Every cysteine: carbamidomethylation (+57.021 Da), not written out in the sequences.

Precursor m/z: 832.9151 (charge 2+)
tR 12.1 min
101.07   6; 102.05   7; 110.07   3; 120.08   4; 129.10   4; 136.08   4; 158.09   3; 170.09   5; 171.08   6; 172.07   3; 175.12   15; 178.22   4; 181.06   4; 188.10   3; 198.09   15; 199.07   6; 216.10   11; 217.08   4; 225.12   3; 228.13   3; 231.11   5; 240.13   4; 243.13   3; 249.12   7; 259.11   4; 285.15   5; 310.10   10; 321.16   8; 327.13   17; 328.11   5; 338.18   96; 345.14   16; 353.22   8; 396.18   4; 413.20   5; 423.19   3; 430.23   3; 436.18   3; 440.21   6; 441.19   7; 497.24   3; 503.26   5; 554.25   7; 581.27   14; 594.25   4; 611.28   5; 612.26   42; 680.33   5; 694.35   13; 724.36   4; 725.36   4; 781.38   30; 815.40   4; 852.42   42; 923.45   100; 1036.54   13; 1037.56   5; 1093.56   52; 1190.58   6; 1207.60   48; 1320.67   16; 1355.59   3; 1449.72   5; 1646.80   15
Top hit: QSELNGIAASLGADYR [0.99]
Mods: none
Intensity explained: 83%
Bonds covered: 12 of 15
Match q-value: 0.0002
Observed mass: 1663.816 Da
Stretches of unproven order: Q1-S2, G12-D14
Peaks accounted for:
| m/z | ion |
|---|---|
| 101.07 | a1 |
| 102.05 | imm. E |
| 136.08 | imm. Y |
| 158.09 | y1-NH3 |
| 172.07 | internal NG |
| 175.12 | y1 |
| 188.10 | a2 |
| 198.09 | b2-H2O |
| 199.07 | b2-NH3 |
| 216.10 | b2 |
| 217.08 | internal SE |
| 225.12 | internal EL-H2O |
| 228.13 | internal LN |
| 243.13 | internal EL |
| 285.15 | internal LNG |
| 321.16 | y2-NH3 |
| 327.13 | b3-H2O |
| 328.11 | b3-NH3 |
| 338.18 | y2 |
| 345.14 | b3 |
| 436.18 | y3-NH3 |
| 440.21 | b4-H2O |
| 441.19 | b4-NH3 |
| 554.25 | b5-H2O |
| 581.27 | y5 |
| 611.28 | b6-H2O |
| 612.26 | b6-NH3 |
| 694.35 | y6 |
| 724.36 | b7-H2O |
| 781.38 | y7 |
| 852.42 | y8 |
| 923.45 | y9 |
| 1036.54 | y10 |
| 1093.56 | y11 |
| 1190.58 | y12-NH3 |
| 1207.60 | y12 |
| 1320.67 | y13 |
| 1449.72 | y14 |

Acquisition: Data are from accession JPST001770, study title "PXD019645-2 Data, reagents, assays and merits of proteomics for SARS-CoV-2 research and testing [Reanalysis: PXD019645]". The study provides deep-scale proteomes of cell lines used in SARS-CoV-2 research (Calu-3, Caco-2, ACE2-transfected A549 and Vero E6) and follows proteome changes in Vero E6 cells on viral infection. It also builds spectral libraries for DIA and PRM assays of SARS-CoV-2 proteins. For digestion, trypsin was used. Analysis was carried out on Orbitrap Fusion Lumos.